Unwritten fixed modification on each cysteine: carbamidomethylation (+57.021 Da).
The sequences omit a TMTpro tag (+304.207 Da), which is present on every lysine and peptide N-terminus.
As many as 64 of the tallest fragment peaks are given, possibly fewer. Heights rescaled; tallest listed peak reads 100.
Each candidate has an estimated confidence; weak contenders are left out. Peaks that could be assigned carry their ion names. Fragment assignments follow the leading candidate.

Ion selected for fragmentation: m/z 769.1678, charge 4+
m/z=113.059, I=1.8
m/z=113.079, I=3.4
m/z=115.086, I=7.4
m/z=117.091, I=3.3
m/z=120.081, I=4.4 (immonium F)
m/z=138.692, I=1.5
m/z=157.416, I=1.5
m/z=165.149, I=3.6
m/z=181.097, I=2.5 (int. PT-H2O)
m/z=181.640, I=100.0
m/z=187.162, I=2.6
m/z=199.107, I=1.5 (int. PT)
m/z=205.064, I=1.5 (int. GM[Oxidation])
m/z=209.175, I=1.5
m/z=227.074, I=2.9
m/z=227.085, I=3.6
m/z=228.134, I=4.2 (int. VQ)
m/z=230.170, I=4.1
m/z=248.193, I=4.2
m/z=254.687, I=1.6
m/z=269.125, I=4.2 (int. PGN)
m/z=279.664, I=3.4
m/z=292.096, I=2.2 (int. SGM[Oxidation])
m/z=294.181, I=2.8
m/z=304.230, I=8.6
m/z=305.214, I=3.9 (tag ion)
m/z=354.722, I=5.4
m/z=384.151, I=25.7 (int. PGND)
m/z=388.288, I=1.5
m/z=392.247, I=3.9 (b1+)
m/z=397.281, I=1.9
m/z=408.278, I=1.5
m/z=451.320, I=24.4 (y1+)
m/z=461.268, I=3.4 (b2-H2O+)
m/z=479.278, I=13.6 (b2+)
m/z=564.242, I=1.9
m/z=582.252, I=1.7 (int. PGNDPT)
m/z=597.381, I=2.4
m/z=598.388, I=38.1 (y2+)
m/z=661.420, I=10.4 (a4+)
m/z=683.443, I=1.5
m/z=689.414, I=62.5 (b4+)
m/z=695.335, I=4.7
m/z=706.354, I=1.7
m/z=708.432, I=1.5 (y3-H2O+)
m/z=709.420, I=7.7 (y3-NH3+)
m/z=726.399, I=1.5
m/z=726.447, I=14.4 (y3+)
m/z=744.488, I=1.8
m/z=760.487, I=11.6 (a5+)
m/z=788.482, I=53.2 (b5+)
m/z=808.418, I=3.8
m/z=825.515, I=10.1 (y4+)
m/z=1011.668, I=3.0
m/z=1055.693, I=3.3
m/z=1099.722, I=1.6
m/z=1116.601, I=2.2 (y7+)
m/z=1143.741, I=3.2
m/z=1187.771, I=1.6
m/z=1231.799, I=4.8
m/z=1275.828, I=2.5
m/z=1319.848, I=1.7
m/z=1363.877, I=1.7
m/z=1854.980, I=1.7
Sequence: SSPLVPGNDPTLLFTNSGM[Oxidation]VQFK
Est. probability: 0.90
Other possibilities: none
Formula: C126[13C]14H223N29[15N]4O41S
Calculated monoisotopic mass: 3072.6451 Da
Explained intensity: 59%
Bonds covered: 9 of 22
Residues whose order the peaks leave open: P3-L4, P6-N16, S17-M19

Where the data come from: Peptides were produced with trypsin as the protease. Acquired on Orbitrap Exploris 480. Fragment peaks have been charge-reduced to 1+ wherever their charge could be determined.